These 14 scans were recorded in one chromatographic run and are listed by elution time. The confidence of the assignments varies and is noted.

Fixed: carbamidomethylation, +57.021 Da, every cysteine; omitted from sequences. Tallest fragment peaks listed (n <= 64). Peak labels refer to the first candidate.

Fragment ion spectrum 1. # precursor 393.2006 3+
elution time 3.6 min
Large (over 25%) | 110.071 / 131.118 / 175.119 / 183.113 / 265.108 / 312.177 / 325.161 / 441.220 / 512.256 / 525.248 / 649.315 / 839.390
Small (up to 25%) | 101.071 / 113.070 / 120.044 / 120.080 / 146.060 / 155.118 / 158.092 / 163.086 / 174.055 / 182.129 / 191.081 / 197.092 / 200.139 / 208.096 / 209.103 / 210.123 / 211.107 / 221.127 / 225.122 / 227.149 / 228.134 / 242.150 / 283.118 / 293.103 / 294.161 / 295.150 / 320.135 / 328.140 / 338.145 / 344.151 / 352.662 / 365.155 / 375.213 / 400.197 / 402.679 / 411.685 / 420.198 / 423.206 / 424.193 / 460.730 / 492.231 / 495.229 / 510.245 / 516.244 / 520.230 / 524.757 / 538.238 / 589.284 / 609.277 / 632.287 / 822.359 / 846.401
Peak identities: Q immonium 101.071, b2-H2O 182.129, b2-NH3 183.113, b2 200.139, b5++ 295.150, b9++ 516.244, y9++ 525.248, y5 589.284
What it could be:
1. KAEM[+15.9949]LQNEAK - 40%
2. something else - 60%
Precursor neutral mass: 1176.580 Da

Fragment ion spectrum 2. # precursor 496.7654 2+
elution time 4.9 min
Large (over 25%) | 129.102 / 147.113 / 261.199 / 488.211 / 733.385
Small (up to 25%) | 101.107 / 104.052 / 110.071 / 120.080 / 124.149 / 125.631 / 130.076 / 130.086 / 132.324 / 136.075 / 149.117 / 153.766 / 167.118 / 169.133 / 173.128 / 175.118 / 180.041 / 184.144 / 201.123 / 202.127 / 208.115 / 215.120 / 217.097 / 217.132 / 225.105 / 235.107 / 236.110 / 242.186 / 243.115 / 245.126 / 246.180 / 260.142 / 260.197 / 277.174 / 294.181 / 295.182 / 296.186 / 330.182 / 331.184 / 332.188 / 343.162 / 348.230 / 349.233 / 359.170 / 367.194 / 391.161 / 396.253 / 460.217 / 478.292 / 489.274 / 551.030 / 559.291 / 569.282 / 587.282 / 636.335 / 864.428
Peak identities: a1 101.107, M immonium 104.052, F immonium 120.080, y1-H2O 129.102, y1-NH3 130.086, y1 147.113, b2-NH3 243.115, y2 246.180, b2 260.142, internal NEV 343.162, internal PFN 359.170, y6++ 367.194, internal FNE 391.161, internal PFNE 488.211, internal PFNEV 587.282, y5 636.335, y6 733.385, y7 864.428
What it could be:
1. KMPFNEVK - 99%
Precursor neutral mass: 991.516 Da

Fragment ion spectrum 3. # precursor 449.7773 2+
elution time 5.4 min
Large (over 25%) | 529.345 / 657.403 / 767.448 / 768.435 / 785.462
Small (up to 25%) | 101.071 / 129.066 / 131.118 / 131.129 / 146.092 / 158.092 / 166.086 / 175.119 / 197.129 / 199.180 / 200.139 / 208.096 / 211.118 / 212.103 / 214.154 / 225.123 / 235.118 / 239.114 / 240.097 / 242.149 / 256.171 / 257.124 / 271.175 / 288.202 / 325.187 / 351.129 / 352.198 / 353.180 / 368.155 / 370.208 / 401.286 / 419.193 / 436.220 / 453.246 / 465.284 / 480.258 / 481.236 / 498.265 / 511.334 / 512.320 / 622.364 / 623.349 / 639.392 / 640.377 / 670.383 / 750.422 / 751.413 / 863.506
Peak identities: Q immonium 101.071, y1-NH3 158.092, y1 175.119, a2 214.154, b2-NH3 225.123, b2 242.149, internal QQ 257.124, y2-NH3 271.175, y2 288.202, b3-H2O 352.198, b3-NH3 353.180, b3 370.208, y3 401.286, b4-H2O 480.258, b4-NH3 481.236, b4 498.265, y4-H2O 511.334, y4-NH3 512.320, y4 529.345, y5-NH3 640.377, y5 657.403, y6-NH3 768.435, y6 785.462
What it could be:
1. IQQQIIR - 85%
2. LQQQIIR - 5%
3. LQQQLIR - 5%
Precursor neutral mass: 897.540 Da

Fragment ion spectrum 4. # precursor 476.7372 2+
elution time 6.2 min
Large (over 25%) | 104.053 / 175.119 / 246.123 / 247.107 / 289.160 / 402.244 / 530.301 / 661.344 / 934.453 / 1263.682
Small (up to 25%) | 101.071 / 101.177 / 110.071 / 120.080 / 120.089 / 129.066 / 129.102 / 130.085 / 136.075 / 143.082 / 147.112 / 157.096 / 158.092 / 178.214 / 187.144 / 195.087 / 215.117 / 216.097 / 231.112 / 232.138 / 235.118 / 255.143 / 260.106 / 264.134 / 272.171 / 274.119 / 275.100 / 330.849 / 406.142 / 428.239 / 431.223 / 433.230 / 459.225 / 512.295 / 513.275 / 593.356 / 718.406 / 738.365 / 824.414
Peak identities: a1 101.071, M immonium 104.053, Y immonium 136.075, y1-NH3 158.092, y1 175.119, y2-NH3 215.117, y2 232.138, internal MQ 260.106, a2 264.134, b2-H2O 274.119, b2-NH3 275.100, y3 289.160, y4 402.244, b3-NH3 406.142, y5-NH3 513.275, y5 530.301, y6 661.344, y7 824.414
What it could be:
1. QYMQLGGR - 99%
Precursor neutral mass: 951.460 Da

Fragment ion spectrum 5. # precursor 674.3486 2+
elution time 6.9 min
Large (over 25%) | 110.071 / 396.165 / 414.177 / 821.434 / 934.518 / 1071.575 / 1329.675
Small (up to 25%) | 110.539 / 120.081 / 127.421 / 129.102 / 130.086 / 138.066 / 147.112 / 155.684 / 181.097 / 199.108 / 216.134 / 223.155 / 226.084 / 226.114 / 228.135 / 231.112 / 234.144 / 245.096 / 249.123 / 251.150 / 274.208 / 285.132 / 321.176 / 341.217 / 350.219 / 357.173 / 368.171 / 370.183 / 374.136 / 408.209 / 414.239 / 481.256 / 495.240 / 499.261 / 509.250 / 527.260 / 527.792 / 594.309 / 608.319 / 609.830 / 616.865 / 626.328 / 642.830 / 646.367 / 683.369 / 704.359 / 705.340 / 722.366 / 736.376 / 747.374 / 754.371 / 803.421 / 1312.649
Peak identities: H immonium 110.071, F immonium 120.081, y1-H2O 129.102, y1-NH3 130.086, y1 147.112, y2-H2O 216.134, internal HI-CO 223.155, internal VQ 228.135, y2 234.144, a2 249.123, internal HI 251.150, internal FH 285.132, y3 321.176, internal IVQ 341.217, internal HIV 350.219, b3-H2O 396.165, y4 408.209, b3 414.177, y5 495.240, a4 499.261, b4-H2O 509.250, b4 527.260, y6 594.309, b5-H2O 608.319, y11++ 609.830, b5 626.328, y7-H2O 704.359, y7-NH3 705.340, y7 722.366, b6-H2O 736.376, y8-H2O 803.421, y8 821.434, y9 934.518, y10 1071.575
What it could be:
1. EFHIVQVSSSSK - 99%
Precursor neutral mass: 1346.683 Da

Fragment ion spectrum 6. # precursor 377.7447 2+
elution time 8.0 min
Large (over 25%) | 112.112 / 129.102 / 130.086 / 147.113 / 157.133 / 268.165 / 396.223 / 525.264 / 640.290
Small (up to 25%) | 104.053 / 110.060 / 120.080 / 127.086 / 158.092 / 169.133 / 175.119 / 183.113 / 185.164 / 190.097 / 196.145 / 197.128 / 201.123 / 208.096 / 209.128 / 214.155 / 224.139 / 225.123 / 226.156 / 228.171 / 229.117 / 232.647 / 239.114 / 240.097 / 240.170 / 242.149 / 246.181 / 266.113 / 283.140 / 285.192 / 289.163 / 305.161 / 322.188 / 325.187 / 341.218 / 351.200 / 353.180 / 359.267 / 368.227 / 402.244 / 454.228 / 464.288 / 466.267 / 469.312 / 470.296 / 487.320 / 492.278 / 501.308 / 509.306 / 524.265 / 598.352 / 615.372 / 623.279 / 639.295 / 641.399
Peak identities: y1-H2O 129.102, y1-NH3 130.086, y1 147.113, y2-H2O 228.171, a2 240.170, internal GAL 242.149, y2 246.181, b2 268.165, b3 325.187, internal GALV 341.218, y3 359.267, a4 368.227, b4 396.223, y5-NH3 470.296, y5 487.320, b5-NH3 492.278, b5 509.306
What it could be:
1. [+42.0106]-KPGALVK - 75%
2. K[+42.0106]PGALVK - 20%
Precursor neutral mass: 753.475 Da

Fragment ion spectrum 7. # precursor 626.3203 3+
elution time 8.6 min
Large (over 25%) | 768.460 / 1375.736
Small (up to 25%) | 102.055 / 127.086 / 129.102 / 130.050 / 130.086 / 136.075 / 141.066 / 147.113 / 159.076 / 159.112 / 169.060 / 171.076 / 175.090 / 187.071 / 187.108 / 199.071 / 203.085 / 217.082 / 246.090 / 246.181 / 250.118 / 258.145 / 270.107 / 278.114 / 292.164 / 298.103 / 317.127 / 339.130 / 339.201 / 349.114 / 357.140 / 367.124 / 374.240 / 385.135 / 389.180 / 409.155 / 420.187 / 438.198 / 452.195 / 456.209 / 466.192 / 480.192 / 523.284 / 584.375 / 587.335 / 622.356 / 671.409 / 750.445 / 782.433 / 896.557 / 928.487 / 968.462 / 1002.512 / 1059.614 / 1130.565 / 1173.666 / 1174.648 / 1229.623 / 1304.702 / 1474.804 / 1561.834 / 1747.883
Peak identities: a1 102.055, y1-H2O 129.102, y1-NH3 130.086, Y immonium 136.075, y1 147.113, a2 159.076, internal SV-CO 159.112, b2-H2O 169.060, internal AM-CO 175.090, b2 187.071, internal SV 187.108, internal ES-H2O 199.071, internal AM 203.085, internal ES 217.082, internal MN 246.090, y2 246.181, internal NY-CO 250.118, internal SVA 258.145, internal NY 278.114, internal YK 292.164, b3-H2O 298.103, internal AMN 317.127, internal PLQ 339.201, y3 374.240, b4-H2O 385.135, internal MNY 409.155, internal AMNY 480.192, internal PSPLQ 523.284, y5 584.375, y10++ 587.335, internal PSPLQV 622.356, y6 671.409, y7-H2O 750.445, y7 768.460, y8 896.557, y9 1059.614, y10 1173.666, y11 1304.702, y12 1375.736, y13 1474.804, y14 1561.834
What it could be:
1. EGESVAMNYKPSPLQVK - 99%
Precursor neutral mass: 1875.939 Da

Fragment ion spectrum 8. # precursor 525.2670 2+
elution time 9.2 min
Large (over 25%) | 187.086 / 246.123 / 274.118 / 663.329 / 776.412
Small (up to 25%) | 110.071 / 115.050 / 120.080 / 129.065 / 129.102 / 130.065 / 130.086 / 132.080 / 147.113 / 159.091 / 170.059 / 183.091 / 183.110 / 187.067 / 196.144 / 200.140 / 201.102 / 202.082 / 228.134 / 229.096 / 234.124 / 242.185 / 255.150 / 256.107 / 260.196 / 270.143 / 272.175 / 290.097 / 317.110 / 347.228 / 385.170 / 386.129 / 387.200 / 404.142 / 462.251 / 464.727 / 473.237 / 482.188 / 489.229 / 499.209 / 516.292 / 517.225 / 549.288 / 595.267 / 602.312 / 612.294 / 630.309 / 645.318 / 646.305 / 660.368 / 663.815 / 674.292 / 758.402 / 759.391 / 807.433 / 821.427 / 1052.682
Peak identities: y1-H2O 129.102, y1-NH3 130.086, y1 147.113, W immonium 159.091, internal LN-CO 200.140, internal NS 202.082, internal LN 228.134, y2-H2O 242.185, a2 246.123, b2-H2O 256.107, y2 260.196, b2 274.118, internal SDS 290.097, internal NSD 317.110, y3 347.228, b3 387.200, internal NSDS 404.142, y4 462.251, y8-NH3++ 473.237, y5 549.288, y6-H2O 645.318, y6-NH3 646.305, y6 663.329, y7-H2O 758.402, y7-NH3 759.391, y7 776.412
What it could be:
1. SWLNSDSLK - 99%
Precursor neutral mass: 1048.519 Da

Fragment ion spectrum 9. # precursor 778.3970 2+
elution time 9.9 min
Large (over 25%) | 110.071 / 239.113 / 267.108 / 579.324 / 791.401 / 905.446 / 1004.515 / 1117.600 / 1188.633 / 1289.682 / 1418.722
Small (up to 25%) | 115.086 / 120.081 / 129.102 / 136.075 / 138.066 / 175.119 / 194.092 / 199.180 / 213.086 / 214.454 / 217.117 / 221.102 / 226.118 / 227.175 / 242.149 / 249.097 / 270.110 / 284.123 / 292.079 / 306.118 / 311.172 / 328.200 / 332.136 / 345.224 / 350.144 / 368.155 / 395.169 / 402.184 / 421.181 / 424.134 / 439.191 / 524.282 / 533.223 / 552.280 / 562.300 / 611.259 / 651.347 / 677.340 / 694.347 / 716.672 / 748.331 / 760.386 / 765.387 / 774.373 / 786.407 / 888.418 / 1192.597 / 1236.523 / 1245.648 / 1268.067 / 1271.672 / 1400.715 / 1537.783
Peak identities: H immonium 110.071, F immonium 120.081, y1 175.119, internal PD 213.086, a2 239.113, b2-H2O 249.097, b2 267.108, internal VNP 311.172, y3-NH3 328.200, y3 345.224, b3-H2O 350.144, b3 368.155, b4-H2O 421.181, b4 439.191, a5 524.282, b5 552.280, y5-NH3 562.300, y5 579.324, b6 651.347, y6 694.347, b7 765.387, y7-NH3 774.373, y7 791.401, y8-NH3 888.418, y8 905.446, y9 1004.515, y10 1117.600, y11 1188.633, y12-H2O 1271.672, y12 1289.682, y13-H2O 1400.715, y13 1418.722
What it could be:
1. HETALVNPDSFGIR - 99%
Precursor neutral mass: 1554.779 Da

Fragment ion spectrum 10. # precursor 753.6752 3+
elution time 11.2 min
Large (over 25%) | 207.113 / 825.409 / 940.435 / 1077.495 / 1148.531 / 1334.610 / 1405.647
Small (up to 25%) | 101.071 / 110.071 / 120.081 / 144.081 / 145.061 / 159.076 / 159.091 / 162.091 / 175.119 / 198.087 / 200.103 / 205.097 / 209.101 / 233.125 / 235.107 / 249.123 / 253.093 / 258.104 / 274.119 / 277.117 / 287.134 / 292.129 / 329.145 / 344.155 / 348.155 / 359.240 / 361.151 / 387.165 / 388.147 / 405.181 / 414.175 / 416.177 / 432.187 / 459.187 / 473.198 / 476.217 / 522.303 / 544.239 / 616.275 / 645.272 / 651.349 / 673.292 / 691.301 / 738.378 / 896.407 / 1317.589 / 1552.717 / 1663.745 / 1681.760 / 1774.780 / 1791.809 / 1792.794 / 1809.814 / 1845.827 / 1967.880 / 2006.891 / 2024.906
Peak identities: Q immonium 101.071, H immonium 110.071, F immonium 120.081, internal GS 145.061, internal SA 159.076, W immonium 159.091, y1 175.119, internal AQ 200.103, internal FG 205.097, a2 207.113, internal AH 209.101, b2 235.107, internal EF-CO 249.123, internal HD 253.093, b3-H2O 274.119, internal EF 277.117, internal SAQ 287.134, b3 292.129, internal AQE 329.145, internal GSAQ 344.155, internal EFA 348.155, y3 359.240, b4-H2O 361.151, internal SAQE 416.177, b5-H2O 432.187, internal AQEF 476.217, y4 522.303, y5 651.349, y6 738.378, y7 825.409, y15-H2O++ 896.407, y8 940.435, y9 1077.495, y10 1148.531, y11-NH3 1317.589, y11 1334.610, y12 1405.647, y13 1552.717, y14-H2O 1663.745, y14 1681.760, y15-H2O 1791.809, y15-NH3 1792.794, y15 1809.814, y17 1967.880, y18-H2O 2006.891, y18 2024.906
What it could be:
1. SFGSAQEFAWAHDSSEYAIR - 99%
Precursor neutral mass: 2258.004 Da

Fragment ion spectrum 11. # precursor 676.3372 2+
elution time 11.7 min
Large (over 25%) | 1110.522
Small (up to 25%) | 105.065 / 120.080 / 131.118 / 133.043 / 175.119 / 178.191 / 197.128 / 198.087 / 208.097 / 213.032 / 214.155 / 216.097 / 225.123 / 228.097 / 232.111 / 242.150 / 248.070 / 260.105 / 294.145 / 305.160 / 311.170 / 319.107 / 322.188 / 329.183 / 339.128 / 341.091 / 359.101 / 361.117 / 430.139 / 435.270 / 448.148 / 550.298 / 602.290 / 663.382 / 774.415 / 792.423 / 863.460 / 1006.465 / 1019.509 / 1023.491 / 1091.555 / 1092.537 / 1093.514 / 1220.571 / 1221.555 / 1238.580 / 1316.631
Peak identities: F immonium 120.080, C(cam) immonium 133.043, y1 175.119, internal QS-H2O 198.087, a2 214.155, internal QS 216.097, b2-NH3 225.123, b2 242.150, internal SC 248.070, y2-NH3 305.160, b3-H2O 311.170, internal SCA 319.107, y2 322.188, b3 329.183, internal CAE 361.117, y3 435.270, internal SCAE 448.148, y4 550.298, y5 663.382, y6-H2O 774.415, y6 792.423, y7 863.460, y8-NH3 1006.465, y8 1023.491, y9 1110.522, y10-H2O 1220.571, y10-NH3 1221.555, y10 1238.580
What it could be:
1. LQSCAEIDLFR - 99%
Precursor neutral mass: 1350.660 Da

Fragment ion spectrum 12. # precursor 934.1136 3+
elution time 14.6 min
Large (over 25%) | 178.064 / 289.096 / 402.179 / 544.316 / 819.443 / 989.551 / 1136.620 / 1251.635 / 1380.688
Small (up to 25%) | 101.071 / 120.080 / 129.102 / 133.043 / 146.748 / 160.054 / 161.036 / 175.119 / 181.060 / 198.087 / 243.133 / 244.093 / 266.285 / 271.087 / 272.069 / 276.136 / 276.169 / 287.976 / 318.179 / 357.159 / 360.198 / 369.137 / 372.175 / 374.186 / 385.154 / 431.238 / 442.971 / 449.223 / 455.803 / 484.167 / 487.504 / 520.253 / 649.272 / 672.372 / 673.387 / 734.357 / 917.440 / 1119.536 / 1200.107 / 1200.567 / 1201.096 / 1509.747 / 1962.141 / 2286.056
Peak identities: Q immonium 101.071, F immonium 120.080, a1 133.043, y1 175.119, internal LE 243.133, internal QD 244.093, b2-H2O 271.087, b2-NH3 272.069, internal FQ 276.136, internal FK 276.169, b2 289.096, internal FGL 318.179, y3 360.198, internal LEE 372.175, a3 374.186, b3-NH3 385.154, b3 402.179, y4 431.238, y5 544.316, y6 672.372, y7 819.443, y9 989.551, y10 1136.620, y11 1251.635, y12 1380.688, y13 1509.747, y19 2286.056
What it could be:
1. CQILEEQDFKEEDFGLFQLAGQR - 99%
Precursor neutral mass: 2799.319 Da

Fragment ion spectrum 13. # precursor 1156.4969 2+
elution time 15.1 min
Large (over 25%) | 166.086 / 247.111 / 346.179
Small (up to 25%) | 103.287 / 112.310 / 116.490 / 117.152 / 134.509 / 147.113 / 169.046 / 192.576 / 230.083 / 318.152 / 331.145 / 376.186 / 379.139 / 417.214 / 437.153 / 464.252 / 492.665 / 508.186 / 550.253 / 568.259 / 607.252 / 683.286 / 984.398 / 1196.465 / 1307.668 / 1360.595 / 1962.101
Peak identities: y1 147.113, b2 247.111, internal VAC 331.145, b3 346.179, internal FEV 376.186, b4 417.214, internal ACFE 508.186, y4-H2O 550.253, y4 568.259, y9++ 607.252, y5 683.286, y7 984.398, y9-NH3 1196.465
What it could be:
1. VM[+15.9949]VACFEVFQTWDDEYEK - 99%
Precursor neutral mass: 2310.979 Da

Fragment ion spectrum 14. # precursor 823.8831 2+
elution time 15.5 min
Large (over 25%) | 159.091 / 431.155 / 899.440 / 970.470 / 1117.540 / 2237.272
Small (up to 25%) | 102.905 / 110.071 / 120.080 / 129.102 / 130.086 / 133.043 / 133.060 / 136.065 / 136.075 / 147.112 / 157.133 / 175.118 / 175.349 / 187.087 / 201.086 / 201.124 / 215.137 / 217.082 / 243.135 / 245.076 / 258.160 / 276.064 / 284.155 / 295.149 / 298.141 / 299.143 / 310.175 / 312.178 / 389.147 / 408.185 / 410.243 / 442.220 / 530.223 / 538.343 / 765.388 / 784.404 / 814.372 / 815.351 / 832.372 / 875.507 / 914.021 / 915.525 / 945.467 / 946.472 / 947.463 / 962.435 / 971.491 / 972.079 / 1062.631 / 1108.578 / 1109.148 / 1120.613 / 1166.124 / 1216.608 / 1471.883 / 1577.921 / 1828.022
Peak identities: H immonium 110.071, F immonium 120.080, W immonium 159.091, y1 175.118, a2 217.082, b2 245.076, y2-NH3 295.149, y2 312.178, b3 431.155, b4 530.223, y4 538.343, y6 784.404, y7 899.440, y8 970.470, y9 1117.540, y10 1216.608
What it could be:
1. DEWVFADMDLLHR - 99%
Precursor neutral mass: 1645.752 Da

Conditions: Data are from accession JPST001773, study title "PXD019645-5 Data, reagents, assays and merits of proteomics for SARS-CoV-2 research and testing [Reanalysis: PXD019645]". Protease for the digest: trypsin. Mass spectrometer used: Orbitrap Fusion Lumos.